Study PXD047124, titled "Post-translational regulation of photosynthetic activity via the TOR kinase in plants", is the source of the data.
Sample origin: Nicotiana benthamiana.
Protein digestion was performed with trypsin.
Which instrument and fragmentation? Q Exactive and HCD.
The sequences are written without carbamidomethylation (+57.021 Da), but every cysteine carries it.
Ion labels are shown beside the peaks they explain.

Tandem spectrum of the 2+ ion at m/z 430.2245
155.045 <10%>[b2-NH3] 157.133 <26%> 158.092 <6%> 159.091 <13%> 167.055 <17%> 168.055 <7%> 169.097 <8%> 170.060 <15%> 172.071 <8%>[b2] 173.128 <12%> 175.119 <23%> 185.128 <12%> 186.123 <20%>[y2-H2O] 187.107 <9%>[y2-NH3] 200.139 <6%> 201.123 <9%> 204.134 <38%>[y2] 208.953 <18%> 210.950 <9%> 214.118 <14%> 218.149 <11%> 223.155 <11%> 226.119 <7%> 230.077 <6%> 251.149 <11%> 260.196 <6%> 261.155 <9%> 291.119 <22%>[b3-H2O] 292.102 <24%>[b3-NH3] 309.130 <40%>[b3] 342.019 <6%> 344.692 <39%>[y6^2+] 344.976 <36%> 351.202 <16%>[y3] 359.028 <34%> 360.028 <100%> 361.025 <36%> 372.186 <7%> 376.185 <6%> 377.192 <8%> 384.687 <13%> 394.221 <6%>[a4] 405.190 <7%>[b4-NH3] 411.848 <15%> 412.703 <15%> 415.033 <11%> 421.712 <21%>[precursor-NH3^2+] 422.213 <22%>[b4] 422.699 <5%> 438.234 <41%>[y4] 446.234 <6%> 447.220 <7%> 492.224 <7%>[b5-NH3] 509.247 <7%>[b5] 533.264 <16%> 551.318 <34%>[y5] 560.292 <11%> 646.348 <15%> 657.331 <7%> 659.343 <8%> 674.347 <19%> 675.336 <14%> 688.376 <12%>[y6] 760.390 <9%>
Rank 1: GNHISFGK [99%]
Error: -0.4 ppm
Intensity explained: 37%
Bond coverage: 5 of 7
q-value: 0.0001